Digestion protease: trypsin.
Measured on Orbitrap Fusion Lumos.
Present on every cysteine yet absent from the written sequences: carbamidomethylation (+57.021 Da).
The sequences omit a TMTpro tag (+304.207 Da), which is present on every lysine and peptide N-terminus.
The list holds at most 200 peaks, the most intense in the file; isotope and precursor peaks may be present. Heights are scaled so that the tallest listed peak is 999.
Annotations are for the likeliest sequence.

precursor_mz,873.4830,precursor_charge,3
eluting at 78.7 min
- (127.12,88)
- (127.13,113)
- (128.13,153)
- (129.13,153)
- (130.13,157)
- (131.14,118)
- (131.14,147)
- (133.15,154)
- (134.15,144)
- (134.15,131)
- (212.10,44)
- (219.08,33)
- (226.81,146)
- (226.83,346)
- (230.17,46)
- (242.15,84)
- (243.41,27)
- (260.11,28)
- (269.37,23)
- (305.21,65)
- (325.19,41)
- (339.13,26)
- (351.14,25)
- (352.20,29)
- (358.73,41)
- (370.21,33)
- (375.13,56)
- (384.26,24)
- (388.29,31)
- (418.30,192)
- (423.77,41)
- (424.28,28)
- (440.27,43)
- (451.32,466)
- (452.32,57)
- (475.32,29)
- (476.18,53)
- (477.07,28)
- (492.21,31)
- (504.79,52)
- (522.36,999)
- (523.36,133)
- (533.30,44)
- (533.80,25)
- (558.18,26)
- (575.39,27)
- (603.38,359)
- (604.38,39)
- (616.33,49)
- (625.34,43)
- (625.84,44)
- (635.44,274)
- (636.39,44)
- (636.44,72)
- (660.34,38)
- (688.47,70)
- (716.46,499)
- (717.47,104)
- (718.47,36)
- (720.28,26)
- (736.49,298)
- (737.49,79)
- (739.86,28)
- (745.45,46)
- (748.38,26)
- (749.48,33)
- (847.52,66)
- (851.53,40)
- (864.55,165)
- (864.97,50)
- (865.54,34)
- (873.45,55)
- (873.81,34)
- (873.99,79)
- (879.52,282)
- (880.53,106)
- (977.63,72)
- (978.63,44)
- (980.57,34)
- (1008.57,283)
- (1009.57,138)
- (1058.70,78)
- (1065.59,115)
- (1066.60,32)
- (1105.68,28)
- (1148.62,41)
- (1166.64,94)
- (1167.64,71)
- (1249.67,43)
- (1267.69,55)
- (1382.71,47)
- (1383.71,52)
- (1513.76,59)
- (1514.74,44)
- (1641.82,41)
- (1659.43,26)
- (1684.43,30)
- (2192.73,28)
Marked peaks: 127.12 reporter ion, 127.13 reporter ion, 128.13 reporter ion, 129.13 reporter ion, 130.13 reporter ion, 131.14 reporter ion, 131.14 reporter ion, 133.15 reporter ion, 134.15 reporter ion, 134.15 reporter ion, 242.15 internal QI, 260.11 internal MQ, 305.21 cleaved tag, 370.21 internal QLQ, 375.13 internal N(+0.98)MQ, 418.30 b1, 423.77 y5-H2O++, 424.28 y5-H2O++ 13C, 451.32 y1, 452.32 y1 13C, 475.32 b2, 476.18 internal TN(+0.98)MQ, 522.36 y2, 523.36 y2 13C, 575.39 a3, 603.38 b3, 604.38 b3 13C, 635.44 y3, 636.44 y3 13C, 688.47 a4, 716.46 b4, 717.47 b4 13C, 718.47 b4 13C2, 736.49 y4, 737.49 y4 13C, 847.52 y5-NH3, 851.53 a5, 864.55 y5, 879.52 b5, 880.53 b5 13C, 977.63 y6, 978.63 y6 13C, 980.57 a6, 1008.57 b6, 1009.57 b6 13C, 1065.59 b7, 1066.60 b7 13C, 1105.68 y7, 1148.62 b8-H2O, 1166.64 b8, 1167.64 b8 13C, 1249.67 b9-H2O, 1267.69 b9, 1382.71 b10, 1383.71 b10 13C, 1513.76 b11, 1641.82 b12
Leading candidate: IGQIYEGTTN(+0.98)MQLQTIAK
Confidence in the match: very high
Molecular formula: C103[13C]14H194N24[15N]4O36S
Calculated mass: 2617.4282 Da
Error: -0.4 ppm
Matched intensity: 79%
Backbone bonds with an ion: 17 of 17
Protein match: Short/branched chain specific acyl-CoA dehydrogenase, mitochondrial (Bd1973, Q6MLN4)
Residues: 366-383
Observed mass: 2617.427 Da
Residues whose order the peaks leave open: none